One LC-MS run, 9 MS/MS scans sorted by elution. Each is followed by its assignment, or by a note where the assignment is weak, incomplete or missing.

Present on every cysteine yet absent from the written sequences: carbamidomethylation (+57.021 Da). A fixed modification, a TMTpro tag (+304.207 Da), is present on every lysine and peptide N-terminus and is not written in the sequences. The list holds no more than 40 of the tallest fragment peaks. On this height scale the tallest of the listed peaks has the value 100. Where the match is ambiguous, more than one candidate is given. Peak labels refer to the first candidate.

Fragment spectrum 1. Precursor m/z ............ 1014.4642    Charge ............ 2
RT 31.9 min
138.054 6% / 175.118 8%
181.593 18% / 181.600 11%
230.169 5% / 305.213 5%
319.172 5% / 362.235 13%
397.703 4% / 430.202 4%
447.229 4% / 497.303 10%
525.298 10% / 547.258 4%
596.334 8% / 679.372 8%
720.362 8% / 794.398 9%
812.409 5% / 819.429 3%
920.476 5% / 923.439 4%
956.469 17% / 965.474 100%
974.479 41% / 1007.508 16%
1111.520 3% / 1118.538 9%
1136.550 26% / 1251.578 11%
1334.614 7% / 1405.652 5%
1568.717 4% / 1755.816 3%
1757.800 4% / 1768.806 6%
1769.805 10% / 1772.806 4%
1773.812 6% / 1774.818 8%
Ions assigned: {"175.12": "y1", "319.17": "y3", "447.23": "y4", "720.36": "y7", "819.43": "y8", "920.48": "y9", "1007.51": "y10", "1136.55": "y11", "1251.58": "y12", "362.24": "b1", "525.30": "b2", "596.33": "b3", "430.20": "y4-NH3", "1118.54": "y11-H2O", "1334.61": "y13-H3PO4", "1405.65": "y14-H3PO4", "1568.72": "y15-H3PO4", "679.37": "b4-H3PO4", "794.40": "b5-H3PO4", "923.44": "b6-H3PO4", "1111.52": "b8-H3PO4", "1755.82": "b15-H3PO4", "497.30": "a2", "965.47": "precursor-H3PO4(2+)", "305.21": "cleaved tag"}
Assignment: GYAT[Phospho]DESTVSSVQGSR
Reliability: 99%

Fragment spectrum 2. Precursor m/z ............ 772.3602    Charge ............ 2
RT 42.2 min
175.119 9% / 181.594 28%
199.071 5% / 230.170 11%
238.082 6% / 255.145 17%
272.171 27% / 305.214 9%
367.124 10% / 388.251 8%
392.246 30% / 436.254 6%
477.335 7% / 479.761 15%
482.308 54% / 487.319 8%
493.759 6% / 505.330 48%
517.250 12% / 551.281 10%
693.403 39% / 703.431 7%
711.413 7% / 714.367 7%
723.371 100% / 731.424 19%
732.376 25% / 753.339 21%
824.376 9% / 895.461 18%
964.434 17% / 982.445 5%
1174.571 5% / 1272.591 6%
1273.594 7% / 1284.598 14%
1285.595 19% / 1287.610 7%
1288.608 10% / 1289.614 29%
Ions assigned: {"175.12": "y1", "272.17": "y2", "482.31": "y4", "436.25": "b1", "551.28": "b2", "753.34": "b4", "824.38": "b5", "255.15": "y2-NH3", "693.40": "y7-H3PO4", "895.46": "y9-H3PO4", "964.43": "b7-H3PO4", "1174.57": "b9-H3PO4", "723.37": "precursor-H3PO4(2+)", "305.21": "cleaved tag"}
Assignment: MDSDAAS[Phospho]PLPR
Reliability: 99%

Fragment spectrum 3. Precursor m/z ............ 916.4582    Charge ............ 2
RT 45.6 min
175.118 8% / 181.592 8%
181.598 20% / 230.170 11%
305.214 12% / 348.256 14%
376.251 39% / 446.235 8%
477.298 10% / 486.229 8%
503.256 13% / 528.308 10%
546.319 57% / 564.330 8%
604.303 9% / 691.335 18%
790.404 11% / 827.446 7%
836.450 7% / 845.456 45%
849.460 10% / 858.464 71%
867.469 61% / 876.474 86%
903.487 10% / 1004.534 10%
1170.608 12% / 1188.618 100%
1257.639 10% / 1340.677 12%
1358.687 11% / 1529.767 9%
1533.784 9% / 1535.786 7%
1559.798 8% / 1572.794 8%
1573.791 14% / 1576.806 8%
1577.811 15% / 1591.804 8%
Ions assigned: {"175.12": "y1", "446.24": "y4", "503.26": "y5", "604.30": "y6", "691.34": "y7", "790.40": "y8", "903.49": "y9", "1004.53": "y10", "1188.62": "y12", "376.25": "b1", "477.30": "b2", "486.23": "y5-NH3", "1170.61": "y12-H2O", "1257.64": "y13-H3PO4", "1358.69": "y14-H3PO4", "546.32": "b3-H3PO4", "348.26": "a1", "867.47": "precursor-H3PO4(2+)", "305.21": "cleaved tag"}
Assignment: ATS[Phospho]PSTLVSTGPSSR
Reliability: 90%
Other candidates: ATSPS[Phospho]TLVSTGPSSR (confidence 5%)
Localization is not certain.

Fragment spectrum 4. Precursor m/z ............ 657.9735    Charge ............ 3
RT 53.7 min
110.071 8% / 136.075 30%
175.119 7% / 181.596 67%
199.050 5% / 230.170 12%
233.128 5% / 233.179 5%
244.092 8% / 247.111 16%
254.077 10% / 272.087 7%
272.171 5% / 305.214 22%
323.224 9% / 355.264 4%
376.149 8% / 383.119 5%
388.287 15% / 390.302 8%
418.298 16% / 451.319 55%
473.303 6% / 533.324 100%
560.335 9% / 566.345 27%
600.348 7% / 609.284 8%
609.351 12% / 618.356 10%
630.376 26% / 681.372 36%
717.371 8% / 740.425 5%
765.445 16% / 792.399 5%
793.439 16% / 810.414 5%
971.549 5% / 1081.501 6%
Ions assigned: {"451.32": "y1", "566.35": "y2", "681.37": "y3", "810.41": "y4", "418.30": "b1", "533.32": "b2", "630.38": "b3", "793.44": "b4", "792.40": "y4-H2O", "1081.50": "y7-H3PO4", "390.30": "a1", "765.45": "a4", "376.15": "DPY internal", "136.08": "immonium Y", "305.21": "cleaved tag"}
Assignment: LDPYDS[Phospho]SEDDK
Reliability: 55%
Other candidates: LDPYDSS[Phospho]EDDK (confidence 40%)
Localization is not certain.

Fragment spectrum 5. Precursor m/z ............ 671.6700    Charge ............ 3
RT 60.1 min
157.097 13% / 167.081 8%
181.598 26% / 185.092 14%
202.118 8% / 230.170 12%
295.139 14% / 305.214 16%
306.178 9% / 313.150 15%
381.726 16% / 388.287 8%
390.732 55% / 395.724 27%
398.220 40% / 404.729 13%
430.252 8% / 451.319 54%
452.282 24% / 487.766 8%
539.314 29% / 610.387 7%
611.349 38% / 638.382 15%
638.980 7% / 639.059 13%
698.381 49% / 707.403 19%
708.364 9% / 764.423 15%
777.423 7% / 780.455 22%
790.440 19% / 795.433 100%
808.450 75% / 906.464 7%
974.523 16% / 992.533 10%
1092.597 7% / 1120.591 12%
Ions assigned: {"451.32": "y1", "611.35": "y2", "306.18": "y2(2+)", "698.38": "y3", "795.43": "y4", "398.22": "y4(2+)", "452.28": "b1", "539.31": "b2", "638.38": "b3", "777.42": "y4-H2O", "906.46": "y5-NH3", "707.40": "b4-H3PO4", "808.45": "b5-H3PO4", "992.53": "b7-H3PO4", "1120.59": "b8-H3PO4", "610.39": "a3", "157.10": "PS-CO internal", "167.08": "PS-H2O internal", "185.09": "PS internal", "295.14": "PSQ-H2O internal", "313.15": "PSQ internal", "305.21": "cleaved tag"}
Assignment: FSVS[Phospho]TPSQPSCK
Reliability: 60%
Other candidates: FSVST[Phospho]PSQPSCK (confidence 35%)
Localization is not certain.

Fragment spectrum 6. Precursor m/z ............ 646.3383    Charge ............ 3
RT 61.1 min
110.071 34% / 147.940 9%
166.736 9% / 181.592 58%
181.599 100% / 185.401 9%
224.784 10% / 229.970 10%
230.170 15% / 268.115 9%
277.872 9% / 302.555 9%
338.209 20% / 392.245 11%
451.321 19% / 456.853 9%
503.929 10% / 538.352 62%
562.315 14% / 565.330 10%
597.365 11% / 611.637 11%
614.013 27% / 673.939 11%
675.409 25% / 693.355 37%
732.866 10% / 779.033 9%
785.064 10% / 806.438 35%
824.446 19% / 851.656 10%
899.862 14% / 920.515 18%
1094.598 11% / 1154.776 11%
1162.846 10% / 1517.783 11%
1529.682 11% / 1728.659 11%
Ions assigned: {"451.32": "y1", "538.35": "y2", "675.41": "y3", "338.21": "y3(2+)", "920.52": "y6", "392.25": "b1", "565.33": "y8-NH3(2+)", "562.32": "b3-H3PO4", "693.36": "b4-H3PO4", "806.44": "b5-H3PO4", "110.07": "immonium H"}
Assignment: STS[Phospho]MLISSAHSK
Reliability: 70%
Other candidates: ST[Phospho]SMLISSAHSK (confidence 25%)
Localization is not certain.

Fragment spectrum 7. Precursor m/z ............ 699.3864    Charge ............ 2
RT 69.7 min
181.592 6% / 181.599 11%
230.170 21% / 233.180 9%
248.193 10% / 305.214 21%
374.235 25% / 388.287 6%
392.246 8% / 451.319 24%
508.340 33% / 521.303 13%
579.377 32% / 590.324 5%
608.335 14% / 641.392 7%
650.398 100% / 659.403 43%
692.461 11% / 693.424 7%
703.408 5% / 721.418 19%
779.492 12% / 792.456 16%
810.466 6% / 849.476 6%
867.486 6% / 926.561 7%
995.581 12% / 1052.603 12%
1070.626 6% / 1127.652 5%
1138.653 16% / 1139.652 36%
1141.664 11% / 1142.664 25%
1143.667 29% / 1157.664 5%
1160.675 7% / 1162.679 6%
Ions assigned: {"451.32": "y1", "508.34": "y2", "579.38": "y3", "692.46": "y4", "779.49": "y5", "926.56": "y6", "521.30": "b2-H3PO4", "608.34": "b3-H3PO4", "721.42": "b4-H3PO4", "792.46": "b5-H3PO4", "849.48": "b6-H3PO4", "650.40": "precursor-H3PO4(2+)", "305.21": "cleaved tag"}
Assignment: S[Phospho]FSLAGK
Reliability: 98%

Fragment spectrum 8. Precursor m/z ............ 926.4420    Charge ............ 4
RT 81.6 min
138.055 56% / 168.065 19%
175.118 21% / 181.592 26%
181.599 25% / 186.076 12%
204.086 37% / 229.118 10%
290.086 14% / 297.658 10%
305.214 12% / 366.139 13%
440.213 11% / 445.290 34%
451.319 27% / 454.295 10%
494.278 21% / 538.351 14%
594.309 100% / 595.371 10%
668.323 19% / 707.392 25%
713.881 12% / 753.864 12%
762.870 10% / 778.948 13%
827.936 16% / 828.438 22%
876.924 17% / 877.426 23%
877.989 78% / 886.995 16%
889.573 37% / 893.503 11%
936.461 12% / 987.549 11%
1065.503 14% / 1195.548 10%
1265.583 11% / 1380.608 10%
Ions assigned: {"175.12": "y1", "594.31": "y5", "297.66": "y5(2+)", "707.39": "y6", "936.46": "y8", "1065.50": "y9", "1265.58": "y11", "1380.61": "y12", "762.87": "b8(2+)", "876.92": "b10(2+)", "987.55": "b3-H3PO4", "494.28": "b3-H3PO4(2+)", "713.88": "b8-H3PO4(2+)", "753.86": "b8-H2O(2+)", "827.94": "b10-H3PO4(2+)", "440.21": "NDIP internal", "305.21": "cleaved tag", "828.44": "b10-H3PO4(2+) iso1", "877.43": "b10(2+) iso1"}
Assignment: KS[Phospho]T[Phospho]PPSSAIDIDATGLDAEENDIPANHR
Reliability: 60%
Other candidates: KST[Phospho]PPS[Phospho]SAIDIDATGLDAEENDIPANHR (confidence 10%); KST[Phospho]PPSS[Phospho]AIDIDATGLDAEENDIPANHR (confidence 5%)
Localization is not certain.

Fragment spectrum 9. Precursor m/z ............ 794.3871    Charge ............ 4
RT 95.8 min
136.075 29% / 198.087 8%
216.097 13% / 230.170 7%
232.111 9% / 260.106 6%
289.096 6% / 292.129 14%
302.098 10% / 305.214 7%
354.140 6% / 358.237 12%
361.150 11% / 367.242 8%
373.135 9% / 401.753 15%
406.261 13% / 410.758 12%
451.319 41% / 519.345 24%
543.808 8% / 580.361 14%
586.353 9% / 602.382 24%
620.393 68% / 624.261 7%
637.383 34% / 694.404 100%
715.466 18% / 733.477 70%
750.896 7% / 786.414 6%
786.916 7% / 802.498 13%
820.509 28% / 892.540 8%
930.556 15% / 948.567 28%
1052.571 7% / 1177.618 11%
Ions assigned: {"451.32": "y1", "580.36": "y2", "637.38": "y3", "694.40": "y4", "892.54": "y6", "1052.57": "y7", "406.26": "b1", "519.35": "b2", "620.39": "b3", "733.48": "b4", "820.51": "b5", "948.57": "b6", "602.38": "b3-H2O", "715.47": "b4-H2O", "802.50": "b5-H2O", "930.56": "b6-H2O", "1177.62": "b8-H3PO4", "198.09": "SQ-H2O internal", "216.10": "SQ internal", "232.11": "CV-CO internal", "260.11": "CV internal", "289.10": "QC internal", "292.13": "YQ internal", "302.10": "ADD internal", "373.14": "ADDA internal", "136.08": "immonium Y", "305.21": "cleaved tag"}
Assignment: TLTISQCS[Phospho]LADDAAYQCVVGGEK
Reliability: 95%

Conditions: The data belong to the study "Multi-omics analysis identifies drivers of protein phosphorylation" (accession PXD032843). The sample analysed here came from Mus musculus. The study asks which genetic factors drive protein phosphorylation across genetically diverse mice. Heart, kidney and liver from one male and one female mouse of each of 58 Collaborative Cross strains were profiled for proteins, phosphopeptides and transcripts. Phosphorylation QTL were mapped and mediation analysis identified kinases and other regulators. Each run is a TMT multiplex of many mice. Urea lysis, reduction/alkylation, Lys-C/trypsin digestion, TMT16plex (heart, kidney) or TMT11plex (liver) labelling with pooled reference channel, Fe-NTA phosphopeptide enrichment; nanoLC on Orbitrap Eclipse/Lumos, SPS-MS3, FAIMS. The sample: strain: Collaborative Cross strains (mixed in multiplex); material: heart; treatment: fasted 6 hours; extract: Fe-NTA phosphopeptide enrichment; multiplexed samples: male and female mice of 58 Collaborative Cross strains plus pooled reference. Digestion of the proteins employed trypsin. The data were collected using HCD fragmentation.